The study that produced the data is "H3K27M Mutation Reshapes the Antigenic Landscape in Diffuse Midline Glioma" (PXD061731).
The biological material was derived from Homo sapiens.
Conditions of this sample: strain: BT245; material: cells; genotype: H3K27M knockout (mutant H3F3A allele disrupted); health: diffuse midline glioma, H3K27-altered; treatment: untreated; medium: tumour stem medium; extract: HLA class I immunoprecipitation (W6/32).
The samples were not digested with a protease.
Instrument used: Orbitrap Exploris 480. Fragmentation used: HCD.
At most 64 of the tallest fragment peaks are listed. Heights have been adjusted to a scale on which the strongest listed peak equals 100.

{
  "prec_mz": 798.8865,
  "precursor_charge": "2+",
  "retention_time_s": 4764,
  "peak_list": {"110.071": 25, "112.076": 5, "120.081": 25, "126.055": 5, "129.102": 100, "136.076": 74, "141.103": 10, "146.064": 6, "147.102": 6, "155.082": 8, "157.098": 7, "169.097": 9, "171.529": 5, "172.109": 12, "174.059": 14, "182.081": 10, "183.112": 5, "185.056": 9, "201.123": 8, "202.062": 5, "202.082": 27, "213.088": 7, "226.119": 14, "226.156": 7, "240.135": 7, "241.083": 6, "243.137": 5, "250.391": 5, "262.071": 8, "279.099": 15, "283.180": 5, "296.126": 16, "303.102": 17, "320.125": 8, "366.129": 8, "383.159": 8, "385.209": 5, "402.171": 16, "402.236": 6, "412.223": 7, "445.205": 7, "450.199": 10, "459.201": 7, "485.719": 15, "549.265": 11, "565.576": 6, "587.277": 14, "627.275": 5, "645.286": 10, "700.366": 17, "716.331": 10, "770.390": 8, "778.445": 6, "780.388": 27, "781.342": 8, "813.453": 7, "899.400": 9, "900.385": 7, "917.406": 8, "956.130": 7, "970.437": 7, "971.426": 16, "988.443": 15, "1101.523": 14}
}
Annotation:
- imm. Y, 136.076
- a1+, 146.064
- b1+, 174.059
- y1+, 182.081
- LS-H2O internal, 183.112
- LS internal, 201.123
- NS internal, 202.082
- y2-NH3+, 279.099
- y2+, 296.126
- b2+, 303.102
- y3-NH3+, 366.129
- y3+, 383.159
- b3+, 402.171
- b8-H2O++, 450.199
- b8++, 459.201
- b9-H2O++, 485.719
- b5-H2O+, 627.275
- b5+, 645.286
- b6+, 716.331
- b8-H2O+, 899.400
- b8-NH3+, 900.385
- b8+, 917.406
- b9-H2O+, 970.437
- b9-NH3+, 971.426
- b9+, 988.443
- b10+, 1101.523
Candidates, best first:
  [Acetyl]-MEVKDANSALLSNY, 99%
Formula: C68H109N17O25S; Intensity explained: 45%; Bond coverage: 11 of 13; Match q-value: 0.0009; Organism: Homo sapiens; Measured neutral mass: 1595.758 Da; Residues the ladder does not order: K4-D5, N7-S8